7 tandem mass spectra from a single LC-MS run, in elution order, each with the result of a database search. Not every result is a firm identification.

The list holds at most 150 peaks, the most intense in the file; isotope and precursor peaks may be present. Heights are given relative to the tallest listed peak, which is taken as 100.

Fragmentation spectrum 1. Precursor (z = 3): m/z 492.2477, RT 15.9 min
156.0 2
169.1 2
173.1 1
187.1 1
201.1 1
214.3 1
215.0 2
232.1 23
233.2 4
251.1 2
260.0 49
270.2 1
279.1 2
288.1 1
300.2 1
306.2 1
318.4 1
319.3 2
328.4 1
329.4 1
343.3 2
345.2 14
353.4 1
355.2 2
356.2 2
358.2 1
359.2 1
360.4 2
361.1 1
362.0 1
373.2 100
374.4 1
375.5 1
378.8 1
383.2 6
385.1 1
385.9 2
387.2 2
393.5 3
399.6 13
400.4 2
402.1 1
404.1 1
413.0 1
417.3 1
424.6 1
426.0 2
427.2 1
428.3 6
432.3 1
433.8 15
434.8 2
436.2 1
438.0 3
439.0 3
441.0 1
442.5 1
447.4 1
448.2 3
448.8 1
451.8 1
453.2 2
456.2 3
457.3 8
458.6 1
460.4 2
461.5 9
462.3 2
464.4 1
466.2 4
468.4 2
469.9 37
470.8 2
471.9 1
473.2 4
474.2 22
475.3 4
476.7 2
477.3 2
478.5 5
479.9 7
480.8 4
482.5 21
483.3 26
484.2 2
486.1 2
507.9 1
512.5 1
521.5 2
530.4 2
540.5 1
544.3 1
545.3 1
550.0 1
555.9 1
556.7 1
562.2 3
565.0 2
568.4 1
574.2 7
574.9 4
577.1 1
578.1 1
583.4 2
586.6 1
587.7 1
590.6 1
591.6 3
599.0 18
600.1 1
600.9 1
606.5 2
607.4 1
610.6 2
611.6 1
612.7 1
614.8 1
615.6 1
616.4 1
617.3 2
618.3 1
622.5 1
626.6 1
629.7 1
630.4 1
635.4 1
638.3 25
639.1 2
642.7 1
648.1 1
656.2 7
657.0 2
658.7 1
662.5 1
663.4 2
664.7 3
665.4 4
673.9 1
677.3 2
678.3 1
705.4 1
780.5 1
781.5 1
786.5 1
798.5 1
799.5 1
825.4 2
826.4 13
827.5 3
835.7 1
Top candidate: YDHRILDQSAEK, fairly high
Theoretical neutral mass: 1473.7212 Da
Organism: Bacillus subtilis
Observed mass: 1473.721 Da
Fragment assignments:
399.6,b6^2+ or y10^3+
457.3,b7^2+
562.2,y5
565.0,b9^2+
599.0,y10^2+

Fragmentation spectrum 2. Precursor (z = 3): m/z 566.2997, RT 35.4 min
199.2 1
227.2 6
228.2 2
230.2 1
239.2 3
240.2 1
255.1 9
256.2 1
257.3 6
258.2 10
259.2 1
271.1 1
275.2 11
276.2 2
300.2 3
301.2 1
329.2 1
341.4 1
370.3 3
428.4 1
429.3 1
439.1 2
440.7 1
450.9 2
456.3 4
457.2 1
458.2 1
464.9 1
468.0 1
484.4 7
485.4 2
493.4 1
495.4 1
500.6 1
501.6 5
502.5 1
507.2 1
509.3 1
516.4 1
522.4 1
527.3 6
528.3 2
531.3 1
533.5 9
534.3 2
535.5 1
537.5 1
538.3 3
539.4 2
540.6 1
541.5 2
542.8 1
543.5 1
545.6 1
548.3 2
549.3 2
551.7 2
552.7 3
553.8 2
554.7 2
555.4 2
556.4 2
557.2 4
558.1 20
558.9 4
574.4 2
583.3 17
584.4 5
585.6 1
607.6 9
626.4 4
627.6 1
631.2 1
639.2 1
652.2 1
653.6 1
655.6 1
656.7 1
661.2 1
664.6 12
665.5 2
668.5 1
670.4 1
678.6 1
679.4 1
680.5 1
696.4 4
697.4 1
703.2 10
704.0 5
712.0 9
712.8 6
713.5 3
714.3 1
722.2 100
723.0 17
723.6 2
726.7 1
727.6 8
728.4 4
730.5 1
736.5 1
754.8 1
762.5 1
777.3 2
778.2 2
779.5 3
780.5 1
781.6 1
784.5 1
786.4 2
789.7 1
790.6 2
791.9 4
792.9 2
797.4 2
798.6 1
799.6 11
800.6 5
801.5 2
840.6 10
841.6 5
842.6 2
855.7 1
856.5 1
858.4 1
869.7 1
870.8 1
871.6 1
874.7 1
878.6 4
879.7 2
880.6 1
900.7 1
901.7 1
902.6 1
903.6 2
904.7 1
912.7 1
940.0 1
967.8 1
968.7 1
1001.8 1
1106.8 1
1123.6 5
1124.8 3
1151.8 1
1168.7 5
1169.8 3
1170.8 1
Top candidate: (+26)-VEDNVLTVARPSDQK, fairly high
Theoretical neutral mass: 1695.8792 Da
Organism: Bacillus subtilis
Observed mass: 1695.877 Da
Fragment assignments:
227.2,a2
239.2,y4^2+
255.1,b2
257.3,y2-H2O
258.2,y2-NH3
275.2,y2
370.3,b3
456.3,a4
556.4,y5-H2O
558.1,y10^2+
583.3,b5
584.4,b5 isotope
607.6,y11^2+
664.6,y12^2+
696.4,b6
697.4,b6 isotope
703.2,b13-H2O^2+ or b13-NH3^2+
712.0,b13^2+
722.2,y13^2+
878.6,b8-H2O
879.7,b8-H2O isotope
1123.6,b10
1124.8,b10 isotope

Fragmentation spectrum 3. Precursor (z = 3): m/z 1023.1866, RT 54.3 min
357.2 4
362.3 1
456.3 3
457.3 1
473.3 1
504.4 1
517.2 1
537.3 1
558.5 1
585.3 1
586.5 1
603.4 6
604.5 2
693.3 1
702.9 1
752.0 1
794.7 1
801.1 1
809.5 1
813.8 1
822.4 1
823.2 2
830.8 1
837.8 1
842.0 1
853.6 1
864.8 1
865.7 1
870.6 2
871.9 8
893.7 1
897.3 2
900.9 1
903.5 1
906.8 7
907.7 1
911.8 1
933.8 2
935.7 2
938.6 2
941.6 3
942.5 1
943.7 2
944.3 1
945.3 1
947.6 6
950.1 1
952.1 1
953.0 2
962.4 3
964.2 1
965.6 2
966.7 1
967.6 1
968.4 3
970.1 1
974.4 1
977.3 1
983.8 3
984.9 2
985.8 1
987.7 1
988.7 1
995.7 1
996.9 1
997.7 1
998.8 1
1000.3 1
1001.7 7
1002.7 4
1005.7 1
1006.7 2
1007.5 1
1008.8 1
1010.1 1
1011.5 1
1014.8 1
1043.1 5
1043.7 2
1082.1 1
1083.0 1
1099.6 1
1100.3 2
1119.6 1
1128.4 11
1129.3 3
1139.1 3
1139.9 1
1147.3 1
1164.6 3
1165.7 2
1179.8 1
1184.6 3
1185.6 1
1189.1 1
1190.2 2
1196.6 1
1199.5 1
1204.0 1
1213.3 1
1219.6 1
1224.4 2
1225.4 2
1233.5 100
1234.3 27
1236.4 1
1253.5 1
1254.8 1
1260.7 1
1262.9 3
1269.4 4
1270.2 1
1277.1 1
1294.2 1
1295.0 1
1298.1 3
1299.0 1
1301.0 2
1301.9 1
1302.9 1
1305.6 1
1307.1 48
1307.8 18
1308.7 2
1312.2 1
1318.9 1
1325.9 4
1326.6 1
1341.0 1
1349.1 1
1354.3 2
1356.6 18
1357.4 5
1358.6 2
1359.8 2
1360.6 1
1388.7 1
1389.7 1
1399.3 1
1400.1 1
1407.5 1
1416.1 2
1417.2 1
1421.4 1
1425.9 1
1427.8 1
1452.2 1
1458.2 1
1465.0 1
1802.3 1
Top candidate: DLQVFPIGLGTNAVGGHNLYPNLNEETGK, high
Theoretical neutral mass: 3066.5411 Da
Organism: Bacillus subtilis
Observed mass: 3066.538 Da
Fragment assignments:
357.2,b3
456.3,b4
457.3,b4 isotope
603.4,b5
604.5,b5 isotope
871.9,y16^2+ or y25^3+
983.8,b9
984.9,b9 isotope
1001.7,y9
1002.7,y9 isotope
1043.1,y20^2+
1128.4,y22^2+
1164.6,y10
1165.7,y10 isotope
1184.6,y23^2+
1224.4,y24-H2O^2+
1233.5,y24^2+
1307.1,y25^2+
1356.6,y26^2+

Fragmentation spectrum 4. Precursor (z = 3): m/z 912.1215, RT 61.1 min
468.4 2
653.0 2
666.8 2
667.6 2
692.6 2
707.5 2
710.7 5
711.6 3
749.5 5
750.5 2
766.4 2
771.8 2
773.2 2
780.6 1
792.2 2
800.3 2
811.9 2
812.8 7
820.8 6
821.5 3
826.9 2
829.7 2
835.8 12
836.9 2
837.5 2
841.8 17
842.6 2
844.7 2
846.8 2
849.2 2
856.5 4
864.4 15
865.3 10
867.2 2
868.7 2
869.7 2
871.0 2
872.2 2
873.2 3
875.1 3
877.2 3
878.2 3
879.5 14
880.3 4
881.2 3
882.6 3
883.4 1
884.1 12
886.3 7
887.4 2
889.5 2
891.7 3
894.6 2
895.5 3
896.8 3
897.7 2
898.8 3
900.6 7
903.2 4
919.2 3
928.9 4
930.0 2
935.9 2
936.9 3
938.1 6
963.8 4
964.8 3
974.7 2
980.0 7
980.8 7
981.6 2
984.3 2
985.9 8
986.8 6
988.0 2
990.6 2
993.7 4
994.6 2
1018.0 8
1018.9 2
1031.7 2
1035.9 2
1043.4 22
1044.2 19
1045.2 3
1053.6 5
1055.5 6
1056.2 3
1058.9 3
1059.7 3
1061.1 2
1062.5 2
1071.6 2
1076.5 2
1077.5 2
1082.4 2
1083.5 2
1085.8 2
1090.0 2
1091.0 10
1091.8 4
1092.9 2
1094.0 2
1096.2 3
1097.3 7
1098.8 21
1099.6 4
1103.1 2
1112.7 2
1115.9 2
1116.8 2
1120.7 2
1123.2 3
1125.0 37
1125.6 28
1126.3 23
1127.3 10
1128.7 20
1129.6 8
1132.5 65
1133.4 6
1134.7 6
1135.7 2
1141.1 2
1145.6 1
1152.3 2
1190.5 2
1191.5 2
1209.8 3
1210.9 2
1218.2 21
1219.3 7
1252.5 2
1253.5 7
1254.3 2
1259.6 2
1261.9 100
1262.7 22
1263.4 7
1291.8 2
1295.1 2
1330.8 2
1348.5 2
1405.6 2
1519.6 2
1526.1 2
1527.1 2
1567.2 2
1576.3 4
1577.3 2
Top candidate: VISWYDNESGYSN(deam)RVVDLAAYIAK, medium; alternatively VISWYDN(deam)ESGYSNRVVDLAAYIAK, very low
Organism: Bacillus subtilis
Observed mass: 2733.343 Da
Fragment assignments (best match):
749.5,y7
750.5,y7 isotope
841.8,y22^3+
864.4,y8 or y16^2+
879.5,y23^3+
928.9,y17^2+
985.9,y18^2+
1043.4,y19^2+
1062.5,y10
1125.0,y20^2+
1218.2,y21^2+
1261.9,y22^2+

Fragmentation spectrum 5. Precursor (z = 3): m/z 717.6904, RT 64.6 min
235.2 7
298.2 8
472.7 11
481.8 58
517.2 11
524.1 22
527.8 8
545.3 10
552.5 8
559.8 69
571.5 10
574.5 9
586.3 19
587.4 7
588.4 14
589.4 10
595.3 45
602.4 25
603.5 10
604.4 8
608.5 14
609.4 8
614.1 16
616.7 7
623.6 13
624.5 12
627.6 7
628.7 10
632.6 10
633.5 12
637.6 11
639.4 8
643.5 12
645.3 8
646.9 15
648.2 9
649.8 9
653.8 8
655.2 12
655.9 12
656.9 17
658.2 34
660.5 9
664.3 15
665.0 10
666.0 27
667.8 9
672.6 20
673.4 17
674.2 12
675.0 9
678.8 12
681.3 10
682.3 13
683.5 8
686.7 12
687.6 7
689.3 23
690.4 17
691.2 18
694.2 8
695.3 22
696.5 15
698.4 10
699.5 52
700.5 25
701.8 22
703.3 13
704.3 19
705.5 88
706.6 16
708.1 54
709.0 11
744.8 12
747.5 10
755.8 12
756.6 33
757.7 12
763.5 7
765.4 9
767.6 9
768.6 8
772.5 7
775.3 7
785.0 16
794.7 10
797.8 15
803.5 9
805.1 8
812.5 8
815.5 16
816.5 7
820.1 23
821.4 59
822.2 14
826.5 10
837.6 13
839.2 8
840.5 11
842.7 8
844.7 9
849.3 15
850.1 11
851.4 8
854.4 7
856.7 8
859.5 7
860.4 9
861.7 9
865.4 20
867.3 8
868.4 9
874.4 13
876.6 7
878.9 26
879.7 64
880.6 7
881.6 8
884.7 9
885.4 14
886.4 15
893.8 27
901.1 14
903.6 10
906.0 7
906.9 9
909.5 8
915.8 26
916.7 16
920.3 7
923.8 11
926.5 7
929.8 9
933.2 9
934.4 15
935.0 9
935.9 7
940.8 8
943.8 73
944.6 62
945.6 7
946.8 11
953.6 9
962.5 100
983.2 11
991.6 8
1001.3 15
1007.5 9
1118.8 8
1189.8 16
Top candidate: (+26)-IEFELYPEAAPGTVANFEK, low
Observed mass: 2150.049 Da
Fragment assignments:
481.8,y9^2+
517.2,y10^2+ or a4
545.3,b4
559.8,b9^2+
595.3,b10^2+
658.2,b5
666.0,y13^2+
672.6,b12^2+
747.5,y14^2+
763.5,b14-H2O^2+
772.5,b14^2+
821.4,b6
822.2,b6 isotope
859.5,y16-H2O^2+
865.4,y8
868.4,y16^2+
962.5,y9

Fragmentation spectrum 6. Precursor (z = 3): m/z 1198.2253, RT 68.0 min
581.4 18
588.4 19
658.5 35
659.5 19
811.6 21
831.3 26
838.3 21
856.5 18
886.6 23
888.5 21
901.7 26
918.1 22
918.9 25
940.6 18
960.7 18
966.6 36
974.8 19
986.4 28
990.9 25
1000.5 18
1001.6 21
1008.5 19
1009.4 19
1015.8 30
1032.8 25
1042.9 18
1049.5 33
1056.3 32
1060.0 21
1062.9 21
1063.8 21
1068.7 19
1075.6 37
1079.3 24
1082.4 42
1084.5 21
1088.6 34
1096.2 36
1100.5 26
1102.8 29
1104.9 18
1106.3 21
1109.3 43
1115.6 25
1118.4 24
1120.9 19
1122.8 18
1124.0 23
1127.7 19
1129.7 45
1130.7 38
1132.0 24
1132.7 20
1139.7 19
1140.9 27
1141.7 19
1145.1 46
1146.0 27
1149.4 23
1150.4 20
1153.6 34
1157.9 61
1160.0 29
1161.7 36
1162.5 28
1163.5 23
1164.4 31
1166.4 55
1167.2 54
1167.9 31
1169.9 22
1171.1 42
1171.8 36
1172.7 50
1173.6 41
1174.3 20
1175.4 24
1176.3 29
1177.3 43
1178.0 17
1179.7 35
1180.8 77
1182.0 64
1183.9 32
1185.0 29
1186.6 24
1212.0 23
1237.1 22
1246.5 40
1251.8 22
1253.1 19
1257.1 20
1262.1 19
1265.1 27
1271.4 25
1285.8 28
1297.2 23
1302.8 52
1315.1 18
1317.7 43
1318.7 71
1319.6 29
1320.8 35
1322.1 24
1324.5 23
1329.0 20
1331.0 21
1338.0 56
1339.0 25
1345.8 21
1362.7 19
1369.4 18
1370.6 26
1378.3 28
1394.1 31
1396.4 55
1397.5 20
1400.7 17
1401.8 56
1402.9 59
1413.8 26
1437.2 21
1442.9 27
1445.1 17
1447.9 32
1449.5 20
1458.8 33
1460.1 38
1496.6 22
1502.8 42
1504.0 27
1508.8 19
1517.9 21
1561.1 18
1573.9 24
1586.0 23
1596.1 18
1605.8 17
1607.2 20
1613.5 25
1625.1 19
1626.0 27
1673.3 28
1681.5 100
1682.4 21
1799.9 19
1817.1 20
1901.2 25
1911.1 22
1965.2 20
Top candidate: M(ox)SDLLQDVNQ(deam)QLDQTANTLESTDQ(deam)DIANQIRG, very low; alternatively M(ox)SDLLQDVN(deam)QQLDQTANTLESTDQ(deam)DIANQIRG, very low; alternatively M(ox)SDLLQDVNQQ(deam)LDQTANTLESTDQ(deam)DIANQIRG, very low; alternatively M(ox)SDLLQDVNQQLDQ(deam)TANTLESTDQ(deam)DIANQIRG, very low
Observed mass: 3591.654 Da
Fragment assignments (best match):
658.5,y6
659.5,y6 isotope
886.6,y8
888.5,y16^2+
966.6,b17^2+
974.8,y18^2+
1015.8,y9
1096.2,y20^2+
1161.7,b10
1172.7,b21-H2O^2+
1318.7,y12
1319.6,y12 isotope
1338.0,y24^2+
1402.9,b12 or b25-H2O^2+
1447.9,y13
1517.9,b13
1625.1,b29^2+
1681.5,b30^2+

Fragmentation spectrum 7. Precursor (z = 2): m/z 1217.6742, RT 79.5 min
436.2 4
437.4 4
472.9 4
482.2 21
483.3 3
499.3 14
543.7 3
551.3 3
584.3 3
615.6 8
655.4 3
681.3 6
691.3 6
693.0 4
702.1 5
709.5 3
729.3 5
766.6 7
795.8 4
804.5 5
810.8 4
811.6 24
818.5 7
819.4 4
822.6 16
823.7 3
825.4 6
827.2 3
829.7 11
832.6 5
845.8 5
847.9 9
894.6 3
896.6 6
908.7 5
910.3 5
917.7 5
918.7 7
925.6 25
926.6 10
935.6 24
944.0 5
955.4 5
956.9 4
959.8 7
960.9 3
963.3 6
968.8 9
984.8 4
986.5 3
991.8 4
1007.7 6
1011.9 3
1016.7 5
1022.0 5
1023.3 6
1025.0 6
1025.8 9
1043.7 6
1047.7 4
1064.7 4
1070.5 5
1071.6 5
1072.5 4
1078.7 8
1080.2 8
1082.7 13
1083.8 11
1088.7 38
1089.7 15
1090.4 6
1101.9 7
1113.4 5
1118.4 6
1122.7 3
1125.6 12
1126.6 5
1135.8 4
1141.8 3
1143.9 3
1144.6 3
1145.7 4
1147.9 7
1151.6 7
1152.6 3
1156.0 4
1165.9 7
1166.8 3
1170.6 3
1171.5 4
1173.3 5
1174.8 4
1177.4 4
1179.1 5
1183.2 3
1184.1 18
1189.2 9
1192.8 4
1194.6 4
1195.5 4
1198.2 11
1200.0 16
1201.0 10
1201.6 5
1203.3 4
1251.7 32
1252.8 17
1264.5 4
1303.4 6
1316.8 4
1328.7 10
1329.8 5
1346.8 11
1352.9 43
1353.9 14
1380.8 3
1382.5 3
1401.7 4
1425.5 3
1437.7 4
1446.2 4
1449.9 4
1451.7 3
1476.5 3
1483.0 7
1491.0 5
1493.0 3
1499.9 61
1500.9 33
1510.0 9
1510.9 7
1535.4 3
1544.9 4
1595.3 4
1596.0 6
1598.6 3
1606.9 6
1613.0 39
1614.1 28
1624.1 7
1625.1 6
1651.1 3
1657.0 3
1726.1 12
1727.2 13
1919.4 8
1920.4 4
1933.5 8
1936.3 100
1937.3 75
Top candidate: N(deam)GVNIPIILFTYYNPVLQLNK, medium; alternatively NGVN(deam)IPIILFTYYNPVLQLNK, very low
Organism: Bacillus subtilis
Observed mass: 2433.334 Da
Fragment assignments (best match):
499.3,b5
615.6,y5
709.5,b7
804.5,b8-H2O
811.6,y7
822.6,b8
823.7,b8 isotope
917.7,b9-H2O
918.7,b9-NH3
925.6,y8
926.6,y8 isotope
935.6,b9
968.8,y16^2+
1064.7,b10-H2O
1082.7,b10
1083.8,b10 isotope
1088.7,y9
1089.7,y9 isotope
1251.7,y10
1252.8,y10 isotope
1328.7,b12-H2O
1346.8,b12
1352.9,y11
1353.9,y11 isotope
1499.9,y12
1500.9,y12 isotope
1510.0,b13
1510.9,b13 isotope
1606.9,b14-NH3
1613.0,y13
1614.1,y13 isotope
1624.1,b14
1625.1,b14 isotope
1726.1,y14
1727.2,y14 isotope
1936.3,y16
1937.3,y16 isotope

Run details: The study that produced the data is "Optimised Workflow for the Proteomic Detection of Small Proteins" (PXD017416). The sample comes from Bacillus subtilis subsp. subtilis str. 168. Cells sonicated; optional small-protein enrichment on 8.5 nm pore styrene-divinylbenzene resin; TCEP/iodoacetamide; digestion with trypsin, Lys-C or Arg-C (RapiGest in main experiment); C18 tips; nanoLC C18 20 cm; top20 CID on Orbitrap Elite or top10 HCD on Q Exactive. The sample: strain: 168 trp+; material: cells (intracellular proteins); extract: Lys-C digest; method: LTQ Orbitrap Elite, CID. Proteins were proteolysed with trypsin. Ions fragmented via CID. Expect fragment mass errors of up to 0.5 m/z.